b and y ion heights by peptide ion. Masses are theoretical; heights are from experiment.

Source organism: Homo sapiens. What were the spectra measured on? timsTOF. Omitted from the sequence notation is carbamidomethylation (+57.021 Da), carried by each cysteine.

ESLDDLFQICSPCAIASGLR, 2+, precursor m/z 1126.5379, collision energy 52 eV
503.294	62	y5
560.220	36	b5
616.378	65	y6
820.372	59	b7
944.498	100	y9
948.431	26	b8
1191.561	49	y11
1304.645	63	y12

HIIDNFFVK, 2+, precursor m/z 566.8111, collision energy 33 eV
251.150	22	b2
393.250	31	y3
479.261	34	b4
540.318	38	y4
593.304	100	b5
654.361	26	y5
740.373	17	b6
769.388	39	y6
882.472	75	y7
887.441	12	b7
995.556	14	y8

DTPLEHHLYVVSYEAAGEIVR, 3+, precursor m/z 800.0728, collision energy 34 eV
387.271	13	y3
422.730	51	y8^2
547.777	78	y10^2
553.767	52	b9^2
573.336	77	y5
597.312	34	y11^2
603.301	80	b10^2
644.373	38	y6
652.835	42	b11^2
693.320	23	b6
696.351	47	b12^2
715.410	71	y7
728.378	100	y13^2
777.883	30	b13^2
830.379	22	b7
842.404	63	b14^2
844.452	40	y8
853.449	7	y15^2
877.923	46	b15^2
913.441	76	b16^2
941.952	45	b17^2
943.463	11	b8
1007.516	35	y9
1091.568	50	y19^2
1094.548	59	y10
1205.595	16	b10
1391.695	5	b12

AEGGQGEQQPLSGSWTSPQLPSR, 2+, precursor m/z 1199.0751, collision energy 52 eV
697.399	100	y6
784.431	69	y7
885.370	38	b9
885.479	73	y8
1215.612	44	y11